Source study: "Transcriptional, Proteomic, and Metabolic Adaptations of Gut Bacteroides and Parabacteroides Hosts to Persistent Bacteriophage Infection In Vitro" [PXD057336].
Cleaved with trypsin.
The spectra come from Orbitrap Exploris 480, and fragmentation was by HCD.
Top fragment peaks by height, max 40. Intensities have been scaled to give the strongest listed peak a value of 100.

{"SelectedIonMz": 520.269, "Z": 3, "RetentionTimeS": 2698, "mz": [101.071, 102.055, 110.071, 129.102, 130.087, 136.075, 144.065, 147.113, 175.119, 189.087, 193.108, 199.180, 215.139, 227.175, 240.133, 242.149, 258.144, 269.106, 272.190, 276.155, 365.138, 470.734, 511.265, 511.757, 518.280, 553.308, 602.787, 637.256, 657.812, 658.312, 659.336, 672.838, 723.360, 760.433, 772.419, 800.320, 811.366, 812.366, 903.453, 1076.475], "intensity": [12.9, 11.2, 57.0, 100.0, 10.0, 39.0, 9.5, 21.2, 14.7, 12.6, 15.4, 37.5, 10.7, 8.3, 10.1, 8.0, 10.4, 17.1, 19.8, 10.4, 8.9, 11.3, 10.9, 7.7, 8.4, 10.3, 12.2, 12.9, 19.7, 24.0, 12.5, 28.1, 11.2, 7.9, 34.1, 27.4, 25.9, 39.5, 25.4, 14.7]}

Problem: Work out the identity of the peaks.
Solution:
y1-H2O 129.102
a2 199.180
y12-H2O^2+ isotope 658.312
y1 147.113
y12-H2O^2+ 657.812
y10 1076.475
imm. Q 101.071
y11^2+ 602.787
y13^2+ 723.360
imm. E 102.055
y2 276.155
y2-H2O 258.144
y1-NH3 130.087
y4 518.280
b2 227.175

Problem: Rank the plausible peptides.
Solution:
1) LLQKDGGDDVEIEK (firm)

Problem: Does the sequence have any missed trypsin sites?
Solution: The number of missed sites is 1: after K4.

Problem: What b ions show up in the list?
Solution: b2.

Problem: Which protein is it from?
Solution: ATP-dependent Clp protease ATP-binding subunit ClpX (clpX, A0A414L2L5, Bacteroides intestinalis), residues 100 to 113.

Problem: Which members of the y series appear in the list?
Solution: y1, y2, y4, y10, y11 and y13.